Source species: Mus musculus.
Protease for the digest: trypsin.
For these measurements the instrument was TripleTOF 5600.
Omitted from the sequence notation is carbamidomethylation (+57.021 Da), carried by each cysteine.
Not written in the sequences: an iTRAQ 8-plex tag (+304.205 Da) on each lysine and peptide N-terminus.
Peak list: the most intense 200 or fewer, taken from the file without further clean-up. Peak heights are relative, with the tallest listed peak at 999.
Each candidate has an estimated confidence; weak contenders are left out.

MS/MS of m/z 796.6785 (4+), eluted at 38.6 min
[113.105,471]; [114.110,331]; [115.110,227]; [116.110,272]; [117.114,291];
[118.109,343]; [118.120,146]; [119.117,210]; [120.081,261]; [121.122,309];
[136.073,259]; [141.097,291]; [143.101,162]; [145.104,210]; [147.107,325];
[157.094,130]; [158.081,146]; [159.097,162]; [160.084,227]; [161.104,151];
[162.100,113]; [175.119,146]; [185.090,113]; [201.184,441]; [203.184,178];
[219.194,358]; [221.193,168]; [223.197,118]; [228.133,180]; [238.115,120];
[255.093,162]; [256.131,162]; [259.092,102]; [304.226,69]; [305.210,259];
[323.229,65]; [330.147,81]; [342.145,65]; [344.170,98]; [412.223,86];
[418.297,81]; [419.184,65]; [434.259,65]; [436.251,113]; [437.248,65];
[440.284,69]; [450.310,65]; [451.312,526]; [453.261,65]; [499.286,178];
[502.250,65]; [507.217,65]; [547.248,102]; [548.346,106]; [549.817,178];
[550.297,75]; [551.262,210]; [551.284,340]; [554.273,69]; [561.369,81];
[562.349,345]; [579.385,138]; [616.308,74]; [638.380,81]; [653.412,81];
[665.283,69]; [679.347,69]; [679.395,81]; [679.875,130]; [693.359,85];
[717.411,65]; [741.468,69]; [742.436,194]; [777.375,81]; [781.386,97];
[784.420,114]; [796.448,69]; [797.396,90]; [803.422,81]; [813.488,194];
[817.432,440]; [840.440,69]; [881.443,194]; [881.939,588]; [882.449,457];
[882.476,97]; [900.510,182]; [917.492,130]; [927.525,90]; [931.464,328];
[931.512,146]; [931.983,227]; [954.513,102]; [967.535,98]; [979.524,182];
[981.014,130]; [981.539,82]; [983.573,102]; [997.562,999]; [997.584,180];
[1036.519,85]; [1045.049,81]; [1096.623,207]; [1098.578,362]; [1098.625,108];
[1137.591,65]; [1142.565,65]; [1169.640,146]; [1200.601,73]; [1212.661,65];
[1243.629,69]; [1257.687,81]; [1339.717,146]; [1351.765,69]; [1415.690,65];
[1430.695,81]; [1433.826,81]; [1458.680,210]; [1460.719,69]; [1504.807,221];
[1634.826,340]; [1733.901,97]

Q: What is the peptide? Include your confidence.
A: MDKNASTFEEVVQVPSAYQK
ID confidence: confident

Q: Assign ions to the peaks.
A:
113.11  tag reporter
114.11  tag reporter
115.11  tag reporter
116.11  tag reporter
117.11  tag reporter
118.11  tag reporter
118.12  tag reporter
119.12  tag reporter
121.12  tag reporter
136.07  imm(Y)
305.21  tag ion
436.25  b1
451.31  y1
499.29  y6(2+)
547.25  internal PSAYQ
551.28  b2
561.37  y2-H2O
562.35  y2-NH3
579.39  y2
742.44  y3
813.49  y4
881.44  b10(2+)
900.51  y5
983.57  b3
997.56  y6
1096.62  y7
1339.72  b7-NH3

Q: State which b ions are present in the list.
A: b1, b2, b3 and b10.

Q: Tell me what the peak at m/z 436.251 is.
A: The signal at m/z 436.251 is annotated b1: the first residue (M), charge 1+.

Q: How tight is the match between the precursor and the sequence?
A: Error -6.3 ppm vs. calculated m/z 796.6835.